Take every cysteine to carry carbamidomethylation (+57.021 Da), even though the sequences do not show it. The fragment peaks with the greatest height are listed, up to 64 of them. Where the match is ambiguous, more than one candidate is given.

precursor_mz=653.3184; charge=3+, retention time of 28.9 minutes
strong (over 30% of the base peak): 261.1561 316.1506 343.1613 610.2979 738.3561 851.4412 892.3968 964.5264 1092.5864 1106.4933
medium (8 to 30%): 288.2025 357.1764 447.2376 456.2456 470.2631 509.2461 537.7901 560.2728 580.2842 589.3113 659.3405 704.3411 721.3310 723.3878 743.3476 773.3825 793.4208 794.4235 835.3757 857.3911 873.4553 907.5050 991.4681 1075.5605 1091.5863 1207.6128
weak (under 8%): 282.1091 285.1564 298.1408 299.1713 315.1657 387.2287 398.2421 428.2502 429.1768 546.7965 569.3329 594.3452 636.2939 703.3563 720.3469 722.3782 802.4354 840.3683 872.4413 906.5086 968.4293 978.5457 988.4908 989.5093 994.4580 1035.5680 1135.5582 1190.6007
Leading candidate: DPSFLVGGVTQNYAGNYR, probability 90%
Mods: none; Elemental formula: C87H128N24O28; Monoisotopic mass: 1956.9330 Da; Mass error: +0.2 ppm; Explained intensity: 10%; From protein: UDP-N-acetylmuramate:L-alanyl-gamma-D-glutamyl-meso-diaminopimelate ligase (mpl, Q1DB17); Protein positions: 133-150; Taxon: Myxococcus xanthus; Precursor neutral mass: 1956.933 Da; Stretches of unproven order: D1-L5, V9-Q11, G15-R18
Annotated peaks: 282.11 [b3-H2O] | 429.18 [b4-H2O] | 509.25 [y4] | 560.27 [b5] | 580.28 [y5] | 659.34 [b6] | 743.35 [y6] | 773.38 [b8] | 840.37 [y7-NH3] | 857.39 [y7] | 968.43 [y8-NH3]
Another precursor seems to contribute: VDQLLQYWGGK [z=2] - 261.16 [y3] | 343.16 [b3] | 447.24 [y4] | 456.25 [b4] | 569.33 [b5] | 610.30 [y5] | 738.36 [y6] | 851.44 [y7] | 964.53 [y8] | 1092.59 [y9] | 1207.61 [y10]

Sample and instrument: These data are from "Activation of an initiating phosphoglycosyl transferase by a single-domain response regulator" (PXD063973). The sample derives from Myxococcus xanthus DK 1622. The protease used was trypsin. Instrument: Orbitrap Exploris 480, HCD.